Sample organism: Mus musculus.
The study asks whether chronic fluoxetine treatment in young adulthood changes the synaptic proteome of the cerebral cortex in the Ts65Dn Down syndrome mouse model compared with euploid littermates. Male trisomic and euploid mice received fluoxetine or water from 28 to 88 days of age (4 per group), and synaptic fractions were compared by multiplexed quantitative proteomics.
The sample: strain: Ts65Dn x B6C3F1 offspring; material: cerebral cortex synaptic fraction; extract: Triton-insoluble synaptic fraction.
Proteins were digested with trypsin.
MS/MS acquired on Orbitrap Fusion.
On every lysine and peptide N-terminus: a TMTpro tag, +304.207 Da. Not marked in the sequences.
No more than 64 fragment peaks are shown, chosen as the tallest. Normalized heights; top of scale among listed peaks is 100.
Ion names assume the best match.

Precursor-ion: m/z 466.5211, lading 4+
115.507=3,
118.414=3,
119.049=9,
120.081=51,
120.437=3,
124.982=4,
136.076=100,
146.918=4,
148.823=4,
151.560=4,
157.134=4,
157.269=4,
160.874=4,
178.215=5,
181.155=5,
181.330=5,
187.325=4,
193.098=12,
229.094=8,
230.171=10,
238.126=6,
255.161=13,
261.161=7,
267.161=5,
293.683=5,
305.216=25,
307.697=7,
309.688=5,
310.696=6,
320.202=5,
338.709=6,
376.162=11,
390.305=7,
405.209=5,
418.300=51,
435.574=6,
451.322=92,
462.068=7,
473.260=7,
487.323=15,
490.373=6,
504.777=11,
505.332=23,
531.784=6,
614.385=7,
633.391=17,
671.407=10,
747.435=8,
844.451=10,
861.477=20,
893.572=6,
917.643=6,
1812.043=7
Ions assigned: y1 +K 451.322, y2 +Y 614.385, y2^2+ 307.697, y3 +G 671.407, b1 +L 418.300, b2 +S 505.332, b3 +Q 633.391, b4 +N 747.435, b5 +N 861.477, b2-H2O 487.323, b5-NH3 844.451, a1 390.305, internal NN 229.094, internal NNF 376.162, Imm-F 120.081, Imm-Y 136.076, whole tag 305.216
Top candidate: LSQNNFALGYK 99%
Modifications: only the fixed ones; Chemical formula: C73[13C]14H137N17[15N]4O23; Mass error: +0.3 ppm; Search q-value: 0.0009; Source protein: Non-selective voltage-gated ion channel VDAC3 (Vdac3, Q60931); Taxon: Mus musculus; Measured neutral mass: 1862.055 Da; Stretches of unproven order: F6-L8